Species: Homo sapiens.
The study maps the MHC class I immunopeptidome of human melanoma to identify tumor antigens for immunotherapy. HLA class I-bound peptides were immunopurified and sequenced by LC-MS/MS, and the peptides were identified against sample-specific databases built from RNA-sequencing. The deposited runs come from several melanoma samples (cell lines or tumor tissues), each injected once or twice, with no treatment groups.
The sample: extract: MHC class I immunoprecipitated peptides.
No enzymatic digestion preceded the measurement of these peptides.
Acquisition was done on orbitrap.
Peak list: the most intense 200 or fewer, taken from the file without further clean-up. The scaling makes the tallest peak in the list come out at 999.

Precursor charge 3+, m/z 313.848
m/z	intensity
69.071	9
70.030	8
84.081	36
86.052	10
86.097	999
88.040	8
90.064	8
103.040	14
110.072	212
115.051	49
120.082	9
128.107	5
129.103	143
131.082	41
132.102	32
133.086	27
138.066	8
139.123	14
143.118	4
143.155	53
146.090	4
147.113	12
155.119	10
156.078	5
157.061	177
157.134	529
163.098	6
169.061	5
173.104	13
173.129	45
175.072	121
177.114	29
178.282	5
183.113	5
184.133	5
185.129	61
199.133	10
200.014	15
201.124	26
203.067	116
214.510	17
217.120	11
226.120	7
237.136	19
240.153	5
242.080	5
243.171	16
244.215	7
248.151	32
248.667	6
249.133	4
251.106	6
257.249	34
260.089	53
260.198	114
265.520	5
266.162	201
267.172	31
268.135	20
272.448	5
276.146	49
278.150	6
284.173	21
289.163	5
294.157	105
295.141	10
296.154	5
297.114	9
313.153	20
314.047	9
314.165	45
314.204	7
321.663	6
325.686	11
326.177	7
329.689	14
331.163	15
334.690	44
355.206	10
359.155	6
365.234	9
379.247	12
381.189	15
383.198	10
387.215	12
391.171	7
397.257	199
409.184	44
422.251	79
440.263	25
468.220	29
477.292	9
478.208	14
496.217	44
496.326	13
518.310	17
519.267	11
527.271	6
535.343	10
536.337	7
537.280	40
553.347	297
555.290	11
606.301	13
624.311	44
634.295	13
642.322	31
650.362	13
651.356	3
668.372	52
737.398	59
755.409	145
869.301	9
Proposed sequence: ALSDGVHKI
Confidence: 0.99
Other possibilities: none close
Mods: none
Chemical formula: C41H70N12O13
Monoisotopic mass: 938.5185 Da
Matched intensity: 71%
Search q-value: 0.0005
Source protein: Fas apoptotic inhibitory molecule 1 (FAIM, Q9NVQ4)
Species: Homo sapiens
Order not shown by the fragments: A1-L2
Interpreted peaks:
84.081 → imm. K-NH3
86.097 → imm. L/I
88.040 → imm. D
110.072 → imm. H
132.102 → y1+
157.134 → a2+
173.129 → LS-CO internal
175.072 → SD-CO internal
183.113 → LS-H2O internal
185.129 → b2+
199.133 → y3++
201.124 → LS internal
203.067 → SD internal
237.136 → VH internal
240.153 → y4-NH3++
242.080 → SDG-H2O internal
243.171 → y2-NH3+
248.667 → y4++
260.089 → SDG internal
260.198 → y2+
266.162 → HK internal
294.157 → GVH internal
325.686 → y6-H2O++
326.177 → y6-NH3++
334.690 → y6++
359.155 → SDGV internal
379.247 → y3-H2O+
397.257 → y3+
409.184 → DGVH internal
422.251 → GVHK internal
496.326 → y4+
553.347 → y5+
650.362 → y6-H2O+
668.372 → y6+
737.398 → y7-H2O+
755.409 → y7+